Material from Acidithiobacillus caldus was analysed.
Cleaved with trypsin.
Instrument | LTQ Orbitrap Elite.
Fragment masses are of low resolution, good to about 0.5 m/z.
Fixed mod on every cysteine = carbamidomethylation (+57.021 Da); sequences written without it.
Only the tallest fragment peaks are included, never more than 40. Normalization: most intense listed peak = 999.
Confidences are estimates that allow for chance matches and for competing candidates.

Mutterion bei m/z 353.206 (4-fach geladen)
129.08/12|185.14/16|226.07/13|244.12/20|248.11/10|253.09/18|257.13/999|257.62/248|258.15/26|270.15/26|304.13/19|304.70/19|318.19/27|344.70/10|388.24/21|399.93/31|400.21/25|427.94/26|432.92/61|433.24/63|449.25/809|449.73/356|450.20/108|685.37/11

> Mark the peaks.
y3 = 400.21 | y4 2+ = 257.13 | y6 2+ = 388.24 | y10 3+ = 433.24 | b5 2+ = 318.19 | b7 2+ = 449.25

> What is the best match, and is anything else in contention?
LVREHFDLRPK [99%]

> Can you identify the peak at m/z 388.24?
That peak, m/z 388.24, is y6 2+: the last 6 residues (FDLRPK), charge 2+.